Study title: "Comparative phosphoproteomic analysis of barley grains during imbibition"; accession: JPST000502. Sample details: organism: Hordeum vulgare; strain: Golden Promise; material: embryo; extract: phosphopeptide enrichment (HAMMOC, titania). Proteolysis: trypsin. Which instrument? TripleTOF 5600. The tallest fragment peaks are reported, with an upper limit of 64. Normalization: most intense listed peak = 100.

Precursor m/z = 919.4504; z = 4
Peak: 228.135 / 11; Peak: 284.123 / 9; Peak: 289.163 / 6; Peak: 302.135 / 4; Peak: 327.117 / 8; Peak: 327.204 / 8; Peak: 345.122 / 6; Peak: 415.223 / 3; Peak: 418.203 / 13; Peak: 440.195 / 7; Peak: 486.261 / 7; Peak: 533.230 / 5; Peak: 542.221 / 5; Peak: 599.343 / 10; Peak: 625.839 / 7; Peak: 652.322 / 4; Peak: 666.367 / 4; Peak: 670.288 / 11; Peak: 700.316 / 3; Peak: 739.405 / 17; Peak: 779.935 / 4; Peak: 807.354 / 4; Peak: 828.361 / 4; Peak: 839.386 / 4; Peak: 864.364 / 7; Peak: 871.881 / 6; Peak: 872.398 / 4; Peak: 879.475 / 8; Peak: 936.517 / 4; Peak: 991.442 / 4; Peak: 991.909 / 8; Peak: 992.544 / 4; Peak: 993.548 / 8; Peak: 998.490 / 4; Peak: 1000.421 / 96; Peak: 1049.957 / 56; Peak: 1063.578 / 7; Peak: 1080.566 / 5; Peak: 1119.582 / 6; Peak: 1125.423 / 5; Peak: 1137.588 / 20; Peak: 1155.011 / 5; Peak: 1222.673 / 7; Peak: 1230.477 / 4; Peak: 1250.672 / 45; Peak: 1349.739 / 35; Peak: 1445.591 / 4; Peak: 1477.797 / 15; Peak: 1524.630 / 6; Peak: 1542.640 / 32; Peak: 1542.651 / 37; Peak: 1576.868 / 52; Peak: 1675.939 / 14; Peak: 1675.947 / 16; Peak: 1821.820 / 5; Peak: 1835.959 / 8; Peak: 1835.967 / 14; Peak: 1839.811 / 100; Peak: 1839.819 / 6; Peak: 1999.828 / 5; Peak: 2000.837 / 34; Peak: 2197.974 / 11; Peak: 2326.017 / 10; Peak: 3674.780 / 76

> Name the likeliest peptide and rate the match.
{"ATEIAIVTHGSGIVQVVC[Carbamidomethyl]PSIPSGAGGDHGHHDEGGR": "almost certain"}

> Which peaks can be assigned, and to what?
int(VQ)	228.135
b3-H2O	284.123
y3	289.163
b3	302.135
int(VQV)	327.204
int(C[Carbamidomethyl]PS)	345.122
b4	415.223
y4	418.203
b5	486.261
y5	533.230
b6	599.343
b13 2+	625.839
b14-H2O 2+	666.367
y6	670.288
y21 3+	700.316
b15 2+	739.405
b16-H2O 2+	779.935
y7	807.354
y17 2+	828.361
y8	864.364
y18 2+	871.881
b9	936.517
y20-NH3 2+	991.909
b10	993.548
y20 2+	1000.421
y21 2+	1049.957
b11	1080.566
b12-H2O	1119.582
b12	1137.588
y23-NH3 2+	1155.011
a13	1222.673
b13	1250.672
b14	1349.739
y15	1445.591
b15	1477.797
y16-H2O	1524.630
y16	1542.640
b16	1576.868
b17	1675.939
y19-H2O	1821.820
b18	1835.967
y19	1839.811
y20	1999.828
y22	2197.974
y23	2326.017
precursor	3674.780

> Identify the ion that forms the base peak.
m/z 1839.811 is identified as y19, representing the last 19 residues (PSIPSGAGGDHGHHDEGGR), charge 1+.